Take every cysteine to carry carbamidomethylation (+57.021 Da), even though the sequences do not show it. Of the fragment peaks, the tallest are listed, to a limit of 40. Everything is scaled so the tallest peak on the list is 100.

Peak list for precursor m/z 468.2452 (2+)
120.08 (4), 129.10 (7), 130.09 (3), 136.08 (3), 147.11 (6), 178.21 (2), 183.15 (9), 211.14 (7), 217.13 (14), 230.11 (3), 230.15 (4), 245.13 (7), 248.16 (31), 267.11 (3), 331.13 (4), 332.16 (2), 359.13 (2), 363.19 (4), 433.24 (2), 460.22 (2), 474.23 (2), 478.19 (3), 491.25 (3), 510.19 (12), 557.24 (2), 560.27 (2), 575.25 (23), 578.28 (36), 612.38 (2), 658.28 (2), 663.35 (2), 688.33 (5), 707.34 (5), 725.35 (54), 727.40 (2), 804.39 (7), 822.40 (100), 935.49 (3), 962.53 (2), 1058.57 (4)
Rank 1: LPFSQDTK 0.99
PTMs: none; Chemical formula: C42H66N10O14; Monoisotopic mass: 934.4760 Da; Backbone bonds with an ion: 7 of 7; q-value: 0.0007; Protein: Phosphatidylinositol 4-kinase type 2 (LOC113499295, A0A7E5W4U0); Observed mass: 934.476 Da; Stretches of unproven order: none
Fragment annotation: 120.08 -> immonium F, 129.10 -> y1-H2O+, 130.09 -> y1-NH3+, 147.11 -> y1+, 183.15 -> a2+, 211.14 -> b2+, 217.13 -> int. PF-CO, 230.15 -> y2-H2O+, 245.13 -> int. PF, 248.16 -> y2+, 331.13 -> int. SQD, 332.16 -> int. PFS, 363.19 -> y3+, 460.22 -> int. PFSQ, 478.19 -> int. FSQD, 491.25 -> y4+, 560.27 -> y5-H2O+, 575.25 -> int. PFSQD, 578.28 -> y5+, 688.33 -> b6+, 707.34 -> y6-H2O+, 725.35 -> y6+, 804.39 -> y7-H2O+, 822.40 -> y7+, 935.49 -> precursor+

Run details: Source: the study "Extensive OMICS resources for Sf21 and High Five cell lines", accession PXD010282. Species listed for the study: Spodoptera frugiperda and Trichoplusia ni. Experimental condition: strain: High Five; material: cells; extract: tryptic peptides, high pH reversed-phase prefractionated; method: MaxQuant Andromeda peak list, HCD FTMS. The digest was prepared with trypsin. Where isotope peaks gave a fragment's charge, it was converted to its singly charged m/z.